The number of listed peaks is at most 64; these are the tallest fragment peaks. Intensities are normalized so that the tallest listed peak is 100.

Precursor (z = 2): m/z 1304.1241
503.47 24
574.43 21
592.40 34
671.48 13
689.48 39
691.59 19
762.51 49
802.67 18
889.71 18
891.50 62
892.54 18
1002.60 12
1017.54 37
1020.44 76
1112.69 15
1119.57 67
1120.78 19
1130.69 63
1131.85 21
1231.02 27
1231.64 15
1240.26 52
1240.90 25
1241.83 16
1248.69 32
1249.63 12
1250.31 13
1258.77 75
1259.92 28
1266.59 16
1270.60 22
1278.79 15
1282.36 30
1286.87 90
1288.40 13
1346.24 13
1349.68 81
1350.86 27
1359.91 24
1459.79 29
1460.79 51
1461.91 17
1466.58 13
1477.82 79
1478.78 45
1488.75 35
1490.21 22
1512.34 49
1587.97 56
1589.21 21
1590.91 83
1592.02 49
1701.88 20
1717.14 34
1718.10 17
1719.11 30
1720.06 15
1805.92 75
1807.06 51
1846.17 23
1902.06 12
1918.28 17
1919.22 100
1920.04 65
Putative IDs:
* KKMDADLSQLQTEVEEAVQEC[Carbamidomethyl]R	secure
Elemental formula: C106H179N31O41S2 | Calculated monoisotopic mass: 2606.2316 Da | Matched intensity: 75% | Bond coverage: 16 of 21 | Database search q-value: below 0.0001 | Species: Mus musculus
Fragment annotation: y_16 = 1919.22, y_13 = 1590.91, y_11 = 1349.68, y_12 = 1477.82, y_8 = 1020.44, y_15 = 1805.92, b_11 = 1258.77, y_9 = 1119.57, y_16 M+1 = 1920.04, b_10 = 1130.69, y_7 = 891.50, b_14 = 1587.97, y_21^2 = 1240.26, y_15 M+1 = 1807.06, y_13 M+1 = 1592.02, y_6 = 762.51, y_12 M+1 = 1478.78, b_6 = 689.48, b_9 or y_17^2 = 1017.54, b_13 = 1488.75, y_4 = 592.40, y_10 = 1248.69, y_14 = 1719.11, y_12-H2O = 1459.79, b_11 M+1 = 1259.92, y_11 M+1 = 1350.86, b_4 = 503.47, b_12 = 1359.91, b_10 M+1 = 1131.85, b_5 = 574.43, y_14-NH3 = 1701.88, y_5 = 691.59, b_7 = 802.67, b_8 = 889.71, y_7 M+1 = 892.54, b_10-H2O = 1112.69, y_10-NH3 = 1231.64, y_14 M+1 = 1720.06, b_6-H2O = 671.48, y_16-NH3 = 1902.06, y_8-H2O = 1002.60, y_10 M+1 = 1249.63

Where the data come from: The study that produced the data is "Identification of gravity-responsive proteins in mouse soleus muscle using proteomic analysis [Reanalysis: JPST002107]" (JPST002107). The biological source of the sample is Mus musculus. Cleaved with trypsin. Data acquired on LTQ Orbitrap Elite. Expect fragment mass errors of up to 0.5 m/z.